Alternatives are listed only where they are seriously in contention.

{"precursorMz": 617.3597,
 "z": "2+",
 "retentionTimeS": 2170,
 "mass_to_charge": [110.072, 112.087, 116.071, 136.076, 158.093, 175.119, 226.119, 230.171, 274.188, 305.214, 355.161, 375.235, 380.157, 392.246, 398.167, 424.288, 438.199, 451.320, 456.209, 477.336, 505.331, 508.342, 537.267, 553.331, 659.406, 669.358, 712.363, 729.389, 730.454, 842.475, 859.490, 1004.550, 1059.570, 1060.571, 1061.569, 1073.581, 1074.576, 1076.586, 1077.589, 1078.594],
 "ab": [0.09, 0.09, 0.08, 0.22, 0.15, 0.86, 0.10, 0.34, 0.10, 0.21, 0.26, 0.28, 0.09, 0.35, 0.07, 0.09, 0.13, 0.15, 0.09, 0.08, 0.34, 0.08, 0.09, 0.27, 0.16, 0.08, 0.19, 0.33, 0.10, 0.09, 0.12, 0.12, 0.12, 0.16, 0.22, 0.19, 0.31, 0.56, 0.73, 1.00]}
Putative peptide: [TMTpro]-SLPGAETVR
Confidence: 0.99
Modified residues: a TMTpro tag on the N-terminus | Formula: C47[13C]7H93N13[15N]2O17 | Mass error: -0.1 ppm | Bond coverage: 6 of 8 | From protein: Uncharacterized protein (At2g36885, A0A178VR20) | Peptide ends: one end was not made by the enzyme | Residues the ladder does not order: P3-G4, A5-E6
Annotated peaks: 175.119 (y1), 274.188 (y2), 375.235 (y3), 729.389 (y7), 842.475 (y8), 392.246 (b1), 505.331 (b2), 659.406 (b4), 859.490 (b6), 158.093 (y1-NH3), 712.363 (y7-NH3), 477.336 (a2), 226.119 (int(PGA)), 355.161 (int(PGAE)), 456.209 (int(PGAET)), 112.087 (imm(R-NH3)), 305.214 (whole tag)

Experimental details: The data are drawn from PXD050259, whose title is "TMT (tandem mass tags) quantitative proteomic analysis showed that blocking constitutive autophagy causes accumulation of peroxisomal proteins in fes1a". Source organism: Arabidopsis thaliana. Conditions of this sample: material: seedlings; medium: MS solid medium. Peptides were produced with trypsin as the protease. Instrument used: Q Exactive HF. Fragmentation used: HCD.